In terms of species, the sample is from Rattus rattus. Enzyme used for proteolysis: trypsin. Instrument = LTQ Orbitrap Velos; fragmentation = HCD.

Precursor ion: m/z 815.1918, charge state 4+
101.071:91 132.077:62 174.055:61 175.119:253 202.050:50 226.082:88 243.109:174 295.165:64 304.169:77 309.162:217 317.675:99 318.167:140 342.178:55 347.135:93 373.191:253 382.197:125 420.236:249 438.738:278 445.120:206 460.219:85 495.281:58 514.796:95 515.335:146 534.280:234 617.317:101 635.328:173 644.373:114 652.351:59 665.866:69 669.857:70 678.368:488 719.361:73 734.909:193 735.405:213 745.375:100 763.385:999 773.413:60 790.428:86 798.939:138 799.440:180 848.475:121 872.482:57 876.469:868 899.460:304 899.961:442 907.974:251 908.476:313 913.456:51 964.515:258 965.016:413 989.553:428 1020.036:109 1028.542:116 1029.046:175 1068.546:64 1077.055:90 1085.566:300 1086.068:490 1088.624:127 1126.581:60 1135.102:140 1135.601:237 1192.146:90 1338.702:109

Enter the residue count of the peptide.
It contains 25 residues.

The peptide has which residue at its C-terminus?
Arginine (R)

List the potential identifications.
[iTRAQ8plex]-DNTQLLVNQLW[Dioxidation]QLPTERVEEAVVAR
Estimated probability: 90%

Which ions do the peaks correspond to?
101.071 [Imm-Q], 175.119 [y1], 243.109 [int. NQ], 342.178 [int. VNQ], 347.135 [int. W[Dioxidation]Q], 420.236 [b1], 460.219 [int. QLW[Dioxidation]], 514.796 [y9++], 515.335 [y5], 534.280 [b2], 617.317 [b3-H2O], 635.328 [b3], 644.373 [y6], 669.857 [y12-NH3++], 678.368 [y12++], 734.909 [y13++], 735.405 [y13++ 13C], 745.375 [b4-H2O], 763.385 [b4], 773.413 [y7], 790.428 [y14-NH3++], 798.939 [y14++], 799.440 [y14++ 13C], 848.475 [a5], 872.482 [y8], 876.469 [b5], 899.460 [y15-NH3++], 899.961 [y15-NH3++ 13C], 907.974 [y15++], 908.476 [y15++ 13C], 964.515 [y16++], 965.016 [y16++ 13C], 989.553 [b6], 1020.036 [y17-NH3++], 1028.542 [y17++], 1029.046 [y17++ 13C], 1077.055 [y18-NH3++], 1085.566 [y18++], 1086.068 [y18++ 13C], 1088.624 [b7], 1126.581 [y19-NH3++], 1135.102 [y19++], 1135.601 [y19++ 13C], 1338.702 [y12-NH3]